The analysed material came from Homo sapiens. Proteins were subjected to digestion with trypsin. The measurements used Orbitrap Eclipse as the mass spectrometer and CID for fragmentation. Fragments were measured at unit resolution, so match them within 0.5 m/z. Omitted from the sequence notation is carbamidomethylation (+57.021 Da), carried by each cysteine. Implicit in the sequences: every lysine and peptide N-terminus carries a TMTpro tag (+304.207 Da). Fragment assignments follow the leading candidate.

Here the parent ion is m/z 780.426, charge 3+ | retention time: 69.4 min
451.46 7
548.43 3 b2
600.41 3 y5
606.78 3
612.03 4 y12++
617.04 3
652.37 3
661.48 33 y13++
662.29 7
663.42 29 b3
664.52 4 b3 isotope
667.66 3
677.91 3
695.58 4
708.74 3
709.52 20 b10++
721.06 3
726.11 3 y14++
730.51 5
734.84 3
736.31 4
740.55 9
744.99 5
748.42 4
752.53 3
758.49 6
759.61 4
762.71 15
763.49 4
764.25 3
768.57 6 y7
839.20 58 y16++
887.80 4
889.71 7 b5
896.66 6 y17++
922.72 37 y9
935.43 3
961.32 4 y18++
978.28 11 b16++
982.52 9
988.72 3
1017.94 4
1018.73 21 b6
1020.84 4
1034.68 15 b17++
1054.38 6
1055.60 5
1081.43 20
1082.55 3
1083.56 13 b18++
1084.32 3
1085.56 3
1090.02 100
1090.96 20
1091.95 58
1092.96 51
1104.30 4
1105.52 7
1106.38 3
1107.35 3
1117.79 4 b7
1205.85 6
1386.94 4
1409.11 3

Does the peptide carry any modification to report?
No.

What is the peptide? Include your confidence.
NEDLLEVGSRPGPASQLPR
Confidence in the match: 99%

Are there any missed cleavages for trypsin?
Zero missed sites.